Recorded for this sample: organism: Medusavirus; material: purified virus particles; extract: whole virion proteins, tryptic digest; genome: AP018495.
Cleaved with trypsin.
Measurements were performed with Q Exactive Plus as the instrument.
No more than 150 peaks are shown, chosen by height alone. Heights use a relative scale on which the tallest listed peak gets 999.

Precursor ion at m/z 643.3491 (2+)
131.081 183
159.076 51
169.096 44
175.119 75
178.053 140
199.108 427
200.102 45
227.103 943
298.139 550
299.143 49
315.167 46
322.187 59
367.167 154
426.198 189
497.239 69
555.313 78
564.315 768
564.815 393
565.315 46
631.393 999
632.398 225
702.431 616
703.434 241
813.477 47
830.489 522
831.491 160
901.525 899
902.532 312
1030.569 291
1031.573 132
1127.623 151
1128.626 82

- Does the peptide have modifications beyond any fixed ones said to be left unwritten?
  None.

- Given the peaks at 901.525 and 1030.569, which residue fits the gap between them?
  Measured gap 129.044 versus residue mass 129.043: a match to glutamate (E).

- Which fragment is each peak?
  175.12: y1 +R | 322.19: y2 +F | 631.39: y5 +PVL | 702.43: y6 +A | 830.49: y7 +Q | 901.53: y8 +A | 1030.57: y9 +E | 1127.62: y10 +P | 564.32: y10++ | 159.08: b2 +SA | 555.31: y10-H2O++ | 131.08: a2 | 169.10: internal AP | 199.11: internal PE-CO | 200.10: internal AQ | 227.10: internal PE | 298.14: internal APE | 426.20: internal PEAQ | 497.24: internal PEAQA | 299.14: internal APE M+1 | 564.82: y10++ M+1 | 565.32: y10++ M+2 | 632.40: y5 M+1 | 703.43: y6 M+1 | 831.49: y7 M+1 | 902.53: y8 M+1 | 1031.57: y9 M+1 | 1128.63: y10 M+1

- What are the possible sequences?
  SAPEAQAPVLFR
Confidence: 0.99

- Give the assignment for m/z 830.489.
  m/z 830.489 is y7: the last 7 residues (QAPVLFR), charge 1+.